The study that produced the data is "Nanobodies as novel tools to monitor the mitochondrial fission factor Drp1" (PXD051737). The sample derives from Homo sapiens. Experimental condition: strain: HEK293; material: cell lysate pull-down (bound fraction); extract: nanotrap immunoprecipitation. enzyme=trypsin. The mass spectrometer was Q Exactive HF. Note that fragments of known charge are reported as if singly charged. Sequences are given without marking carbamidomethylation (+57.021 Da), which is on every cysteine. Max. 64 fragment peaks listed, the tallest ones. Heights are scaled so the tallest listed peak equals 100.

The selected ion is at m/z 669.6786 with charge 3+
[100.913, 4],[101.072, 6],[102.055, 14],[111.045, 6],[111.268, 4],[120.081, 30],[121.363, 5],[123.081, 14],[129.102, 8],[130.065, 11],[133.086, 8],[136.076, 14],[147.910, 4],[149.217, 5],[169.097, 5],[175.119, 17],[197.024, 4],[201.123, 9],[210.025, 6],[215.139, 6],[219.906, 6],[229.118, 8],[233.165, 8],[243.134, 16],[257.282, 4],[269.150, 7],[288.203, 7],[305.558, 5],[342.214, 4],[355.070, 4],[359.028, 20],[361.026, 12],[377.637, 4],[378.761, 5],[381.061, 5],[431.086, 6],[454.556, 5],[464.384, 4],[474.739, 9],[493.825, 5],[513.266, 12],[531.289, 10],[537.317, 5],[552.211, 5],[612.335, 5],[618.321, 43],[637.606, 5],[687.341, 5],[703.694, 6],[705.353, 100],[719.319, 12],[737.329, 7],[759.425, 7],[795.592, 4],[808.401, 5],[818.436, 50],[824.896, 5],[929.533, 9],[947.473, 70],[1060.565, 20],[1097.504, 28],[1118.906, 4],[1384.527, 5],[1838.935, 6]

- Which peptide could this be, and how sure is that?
  * IFQNM[Oxidation]SPLLELSSENLR (prob. 99%)

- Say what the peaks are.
  705.353 y6+, 947.473 b8+, 818.436 y7+, 618.321 y5+, 120.081 imm(F), 175.119 y1+, 243.134 internal-LE, 102.055 imm(E), 719.319 b6-H2O+, 531.289 y4+, 201.123 internal-LS, 233.165 a2+, 737.329 b6+, 288.203 y2+, 215.139 internal-LE-CO, 101.072 imm(Q), 687.341 y6-H2O+

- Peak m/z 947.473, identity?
  The peak at m/z 947.473 is assigned to b8+, which represents the first 8 residues (IFQNMSPL), charge 1+.

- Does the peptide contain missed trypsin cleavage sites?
  No site was missed.

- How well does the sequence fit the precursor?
  From the calculated m/z, 669.6787, an error of -0.2 ppm follows.

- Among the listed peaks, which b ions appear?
  b6 and b8.